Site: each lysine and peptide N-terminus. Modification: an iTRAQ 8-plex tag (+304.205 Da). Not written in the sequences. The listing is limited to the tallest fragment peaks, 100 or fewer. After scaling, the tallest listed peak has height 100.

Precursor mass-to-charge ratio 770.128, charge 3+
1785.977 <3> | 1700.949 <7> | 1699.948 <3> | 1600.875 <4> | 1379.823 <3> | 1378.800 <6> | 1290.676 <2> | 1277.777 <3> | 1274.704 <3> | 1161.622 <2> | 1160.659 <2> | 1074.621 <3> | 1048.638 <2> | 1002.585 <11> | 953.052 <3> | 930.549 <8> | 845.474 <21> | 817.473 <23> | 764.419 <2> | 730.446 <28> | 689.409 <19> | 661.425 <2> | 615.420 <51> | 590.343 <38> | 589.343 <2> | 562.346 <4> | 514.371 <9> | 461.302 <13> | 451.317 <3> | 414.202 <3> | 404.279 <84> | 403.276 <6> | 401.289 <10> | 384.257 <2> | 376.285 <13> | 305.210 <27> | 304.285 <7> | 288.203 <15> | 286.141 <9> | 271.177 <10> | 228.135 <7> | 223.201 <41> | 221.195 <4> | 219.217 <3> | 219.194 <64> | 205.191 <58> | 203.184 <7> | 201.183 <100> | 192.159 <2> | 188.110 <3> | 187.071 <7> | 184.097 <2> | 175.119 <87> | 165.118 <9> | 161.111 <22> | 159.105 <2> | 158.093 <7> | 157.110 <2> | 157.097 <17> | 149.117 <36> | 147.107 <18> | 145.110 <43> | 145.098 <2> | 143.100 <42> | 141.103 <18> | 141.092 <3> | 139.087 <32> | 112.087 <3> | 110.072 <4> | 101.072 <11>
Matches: {"VGEVQITKDDTLLLR": "99%"}
Molecular formula: C88[13C]14H178N26[15N]2O31 | Explained intensity: 44% | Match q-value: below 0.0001 | Observed mass: 2307.362 Da
Fragment matches: Imm-Q = 101.072; Imm-R-17 = 112.087; y1-18 = 157.110; y1-17 = 158.093; y1 = 175.119; internal-GE = 187.071; internal-VQ = 228.135; y2-17 = 271.177; internal-GEV = 286.141; y2 = 288.203; a1 = 376.285; y3-17 = 384.257; y3 = 401.289; b1 = 404.279; b2 = 461.302; y4 = 514.371; a3 = 562.346; b3 = 590.343; y5 = 615.420; b4 = 689.409; y6 = 730.446; b5 = 817.473; y7 = 845.474; b6 = 930.549; y14^2 = 953.052; b13-17^2 = 1002.585; y8 = 1277.777

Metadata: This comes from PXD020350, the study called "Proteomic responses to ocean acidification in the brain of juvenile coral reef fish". Taxon: Acanthochromis polyacanthus. Experimental condition: material: whole brain; time: juvenile, 5 weeks old; extract: protein, tryptic peptides, SCX fractionated; mixed channels: control and elevated CO2 (short-term, long-term, inter-generational) for sensitive and tolerant parental phenotypes. Enzymatic digestion was performed using trypsin. The instrument in this experiment was Q Exactive HF.